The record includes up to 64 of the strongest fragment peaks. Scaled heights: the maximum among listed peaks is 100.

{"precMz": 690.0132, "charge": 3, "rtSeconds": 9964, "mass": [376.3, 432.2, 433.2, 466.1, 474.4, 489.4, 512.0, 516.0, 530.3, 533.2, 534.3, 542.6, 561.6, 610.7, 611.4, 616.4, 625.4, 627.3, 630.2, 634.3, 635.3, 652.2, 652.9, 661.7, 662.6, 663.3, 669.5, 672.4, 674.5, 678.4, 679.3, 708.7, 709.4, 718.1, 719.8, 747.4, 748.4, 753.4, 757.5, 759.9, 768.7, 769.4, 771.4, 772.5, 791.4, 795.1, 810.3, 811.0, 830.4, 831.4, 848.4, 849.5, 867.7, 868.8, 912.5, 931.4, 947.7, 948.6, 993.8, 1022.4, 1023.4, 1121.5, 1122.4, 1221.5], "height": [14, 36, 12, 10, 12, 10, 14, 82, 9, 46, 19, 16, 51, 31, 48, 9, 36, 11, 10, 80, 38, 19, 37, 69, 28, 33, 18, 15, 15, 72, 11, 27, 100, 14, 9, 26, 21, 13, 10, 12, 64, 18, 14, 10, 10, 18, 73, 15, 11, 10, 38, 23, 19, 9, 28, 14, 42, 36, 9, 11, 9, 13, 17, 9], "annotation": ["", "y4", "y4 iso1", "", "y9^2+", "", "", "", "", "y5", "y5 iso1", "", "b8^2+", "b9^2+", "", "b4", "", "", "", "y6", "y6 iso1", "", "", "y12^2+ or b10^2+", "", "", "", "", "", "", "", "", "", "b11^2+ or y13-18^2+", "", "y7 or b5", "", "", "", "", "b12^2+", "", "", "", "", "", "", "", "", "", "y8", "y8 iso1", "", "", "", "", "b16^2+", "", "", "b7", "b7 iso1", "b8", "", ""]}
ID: [TMT6plex]-LASDMDC[Carbamidomethyl]VVTLTTDAAR
Posterior probability: 0.99
Lower-ranked matches: nothing close
Modified residues: a TMT 6/10/11-plex tag on the N-terminus and carbamidomethylation on C7
Calculated monoisotopic mass: 2067.0179 Da
Explained intensity: 39%
Bond coverage: 8 of 16
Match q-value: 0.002
Source protein: Structural maintenance of chromosomes flexible hinge domain-containing protein 1 (SMCHD1, A6NHR9)
Position in protein: 1745-1761
Organism: Homo sapiens
Measured neutral mass: 2067.018 Da
Termini: one end was not made by the enzyme

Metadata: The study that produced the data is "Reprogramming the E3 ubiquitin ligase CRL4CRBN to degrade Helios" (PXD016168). Sample origin: Homo sapiens. Sample details: run type: fraction series; strain: Jurkat; material: cells; health: T-cell acute lymphoblastic leukemia cell line; time: 4 hours; tmt channels: vehicle (DMSO) x3, ALV1 1 µM, ALV2 1 µM; fraction: 4. Digest: trypsin. Recorded with CID fragmentation (instrument: Orbitrap Fusion Lumos). MS2 resolution: low (0.5 m/z tolerance).